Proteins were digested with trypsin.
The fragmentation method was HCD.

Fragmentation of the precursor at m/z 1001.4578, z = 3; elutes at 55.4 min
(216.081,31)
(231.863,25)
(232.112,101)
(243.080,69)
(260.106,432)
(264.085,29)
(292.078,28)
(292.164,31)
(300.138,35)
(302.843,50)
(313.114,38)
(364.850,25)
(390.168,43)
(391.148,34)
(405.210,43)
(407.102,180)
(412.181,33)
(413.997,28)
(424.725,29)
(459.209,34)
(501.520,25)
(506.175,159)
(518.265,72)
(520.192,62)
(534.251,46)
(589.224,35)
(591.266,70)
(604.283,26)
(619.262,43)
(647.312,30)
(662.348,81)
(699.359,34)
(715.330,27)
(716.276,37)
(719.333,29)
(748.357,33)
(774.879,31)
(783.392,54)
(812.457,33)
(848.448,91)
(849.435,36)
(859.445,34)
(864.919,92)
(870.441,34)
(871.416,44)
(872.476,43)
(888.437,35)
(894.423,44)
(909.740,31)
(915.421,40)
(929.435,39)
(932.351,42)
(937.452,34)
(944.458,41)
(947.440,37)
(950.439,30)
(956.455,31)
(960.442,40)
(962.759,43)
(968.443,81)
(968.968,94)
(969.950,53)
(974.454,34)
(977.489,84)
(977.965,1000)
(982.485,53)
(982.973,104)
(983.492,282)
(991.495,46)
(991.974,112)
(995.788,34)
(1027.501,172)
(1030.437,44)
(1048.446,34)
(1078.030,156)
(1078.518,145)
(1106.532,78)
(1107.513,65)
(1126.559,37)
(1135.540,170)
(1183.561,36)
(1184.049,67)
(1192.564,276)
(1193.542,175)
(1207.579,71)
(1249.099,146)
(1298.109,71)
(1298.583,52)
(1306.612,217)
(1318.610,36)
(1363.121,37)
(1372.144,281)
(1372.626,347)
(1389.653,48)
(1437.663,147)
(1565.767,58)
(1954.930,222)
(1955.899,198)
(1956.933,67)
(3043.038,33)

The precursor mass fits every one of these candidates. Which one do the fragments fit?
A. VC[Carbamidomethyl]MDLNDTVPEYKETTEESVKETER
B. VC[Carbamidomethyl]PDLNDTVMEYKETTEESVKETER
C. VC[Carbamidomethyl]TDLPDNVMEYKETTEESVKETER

Select A (VC[Carbamidomethyl]MDLNDTVPEYKETTEESVKETER). In terms of matched b and y ions, the counts are 28 for A, 17 for B and 17 for C.

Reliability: 99%
Marked peaks: y(16)++ at 977.965, b(2) at 260.106, y(23)++ at 1372.144, y(20)++ at 1192.564, y(16) at 1954.930, y(22)++ at 1306.612, int. C[Carbamidomethyl]MD at 407.102, y(17)++ at 1027.501, y(19)++ at 1135.540, b(4) at 506.175, y(18)++ at 1078.030, y(12) at 1437.663, y(21)++ at 1249.099, a(2) at 232.112, y(16)-H2O++ at 968.968, y(14)++ at 864.919, y(7) at 848.448, y(8) at 977.489, y(5) at 662.348, y(24)+++ at 968.443, y(9) at 1106.532, int. PEYK at 518.265, y(10) at 1207.579, y(22)-NH3++ at 1298.109, a(5) at 591.266, y(20)-NH3++ at 1184.049, int. C[Carbamidomethyl]MDL at 520.192, y(13) at 1565.767, y(13)++ at 783.392, y(4) at 534.251, y(22)+++ at 871.416, b(9)-H2O at 1030.437, int. PEY at 390.168, b(5) at 619.262, y(3) at 405.210, b(8)-NH3 at 932.351, y(15)++ at 929.435, y(23)-H2O++ at 1363.121, b(6)-NH3 at 716.276, y(20)-H2O++ at 1183.561, parent-NH3+++ at 995.788, b(3) at 391.148, b(9) at 1048.446, int. PEYKET at 748.357, int. YK at 292.164, y(13)-NH3++ at 774.879, int. C[Carbamidomethyl]M-CO at 264.085, y(7)++ at 424.725, y(12)++ at 719.333, int. C[Carbamidomethyl]M at 292.078